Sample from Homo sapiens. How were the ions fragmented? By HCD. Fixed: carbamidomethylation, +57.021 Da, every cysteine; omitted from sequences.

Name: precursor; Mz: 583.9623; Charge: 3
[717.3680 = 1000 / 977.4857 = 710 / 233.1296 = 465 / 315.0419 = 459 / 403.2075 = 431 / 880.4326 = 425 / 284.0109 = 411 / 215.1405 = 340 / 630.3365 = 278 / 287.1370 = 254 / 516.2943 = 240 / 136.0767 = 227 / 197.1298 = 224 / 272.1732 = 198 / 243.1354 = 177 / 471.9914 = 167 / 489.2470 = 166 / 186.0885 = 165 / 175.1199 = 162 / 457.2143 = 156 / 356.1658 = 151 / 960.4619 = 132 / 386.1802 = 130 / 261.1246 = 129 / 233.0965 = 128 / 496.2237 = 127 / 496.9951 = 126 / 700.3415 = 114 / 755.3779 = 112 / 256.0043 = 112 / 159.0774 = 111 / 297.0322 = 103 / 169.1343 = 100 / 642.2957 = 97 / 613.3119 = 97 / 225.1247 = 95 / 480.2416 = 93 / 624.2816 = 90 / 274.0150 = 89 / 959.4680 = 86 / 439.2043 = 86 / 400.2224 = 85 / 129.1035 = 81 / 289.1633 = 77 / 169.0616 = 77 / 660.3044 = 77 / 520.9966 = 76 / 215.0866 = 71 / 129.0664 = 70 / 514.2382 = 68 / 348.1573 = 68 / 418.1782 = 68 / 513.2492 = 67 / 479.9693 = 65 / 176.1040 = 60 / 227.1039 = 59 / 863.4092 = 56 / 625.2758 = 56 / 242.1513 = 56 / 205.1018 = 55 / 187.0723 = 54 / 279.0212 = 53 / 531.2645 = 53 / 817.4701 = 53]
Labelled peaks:
mz,ion
175.1199,y1 +R
289.1633,y2 +N
403.2075,y3 +N
516.2943,y4 +I
630.3365,y5 +N
717.3680,y6 +S
880.4326,y7 +Y
977.4857,y8 +P
489.2470,y8(2+)
243.1354,b2 +EL
660.3044,b6
386.1802,y3-NH3
613.3119,y5-NH3
700.3415,y6-NH3
863.4092,y7-NH3
959.4680,y8-H2O
960.4619,y8-NH3
480.2416,y8-H2O(2+)
225.1247,b2-H2O
356.1658,b3-H2O
457.2143,b4-H2O
514.2382,b5-H2O
642.2957,b6-H2O
755.3779,b7-H2O
215.1405,a2
159.0774,internal TG
186.0885,internal GQ
205.1018,internal MT-CO
215.0866,internal MT-H2O
233.0965,internal MT
233.1296,internal PY-CO
242.1513,internal QL
261.1246,internal PY
287.1370,internal TGQ
348.1573,internal PYS
400.2224,internal TGQL
418.1782,internal MTGQ
136.0767,Imm-Y
Sequence: ELMTGQLPYSNINNR 0.99
PTMs: none
Calculated monoisotopic mass: 1748.8516 Da
Backbone bonds with an ion: 10 of 14
Protein match: Serine/threonine-protein kinase B-raf (BRAF, P15056)
Protein positions: 648-662
Precursor neutral mass: 1748.865 Da
Residues whose order the peaks leave open: E1-L2, M3-Q6